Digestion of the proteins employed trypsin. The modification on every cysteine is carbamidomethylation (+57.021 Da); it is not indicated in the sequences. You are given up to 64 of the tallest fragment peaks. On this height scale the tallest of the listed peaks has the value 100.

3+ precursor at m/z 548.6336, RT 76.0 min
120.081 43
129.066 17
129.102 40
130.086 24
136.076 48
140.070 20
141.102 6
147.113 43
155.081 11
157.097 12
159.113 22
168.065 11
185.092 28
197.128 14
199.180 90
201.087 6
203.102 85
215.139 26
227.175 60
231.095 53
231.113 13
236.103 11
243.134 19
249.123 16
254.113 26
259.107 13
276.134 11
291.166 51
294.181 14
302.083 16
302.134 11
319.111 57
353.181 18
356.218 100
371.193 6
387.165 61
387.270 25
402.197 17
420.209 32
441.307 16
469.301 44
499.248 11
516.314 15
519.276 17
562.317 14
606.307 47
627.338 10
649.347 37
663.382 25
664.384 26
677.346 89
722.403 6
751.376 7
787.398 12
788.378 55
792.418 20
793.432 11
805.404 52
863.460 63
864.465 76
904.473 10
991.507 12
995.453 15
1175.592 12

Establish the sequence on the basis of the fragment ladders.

The 3+ precursor ion, m/z 548.6336, has neutral mass 1642.879 Da.

Series: y; read from: C-terminus; start: water plus a proton (19.018):
y1 147.113: +128.095 = K
y3 291.166: +144.053 = a gap that could be G + S
y4 420.209: +129.043 = E
y5 519.276: +99.067 = V
y6 606.307: +87.031 = S
y7 677.346: +71.039 = A
y8 805.404: +128.058 = Q
y9 904.473: +99.069 = V
y10 991.507: +87.034 = S
y12 1175.592: +184.085 = a gap that could be P + S
What remains between the final y ion and the whole peptide (MH+)? 468.29 = a stretch of undetermined residues

b series read N-terminus first; origin at a proton (1.007):
b2 227.175: +226.168 = perhaps L/I + L/I
b3 356.218: +129.043 = E
b4 469.301: +113.083 = L/I

Result: (226.168 Da)EL(184.085 Da)SVQASVE(144.053 Da)K, incomplete where a mass is shown. L = Leu or Ile.

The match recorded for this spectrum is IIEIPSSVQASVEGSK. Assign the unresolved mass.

226.168 = II (calculated 226.168)
184.085 = PS (calculated 184.085)
144.053 = GS (calculated 144.053)
Peptide mass: 1642.878 Da (calculated).

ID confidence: 0.99
Annotation: 356.22: b3 | 199.18: a2 | 677.35: y7 | 227.18: b2 | 788.38: y8-NH3 | 805.40: y8 | 291.17: y3 | 606.31: y6 | 469.30: b4 | 147.11: y1 | 129.10: y1-H2O | 420.21: y4 | 185.09: PS internal | 215.14: IE-CO internal | 130.09: y1-NH3 | 243.13: IE internal | 519.28: y5 | 402.20: y4-H2O | 441.31: a4 | 1175.59: y12 | 787.40: y8-H2O | 157.10: PS-CO internal | 991.51: y10 | 499.25: PSSVQ internal | 904.47: y9 | 371.19: PSSV internal | 722.40: b7-H2O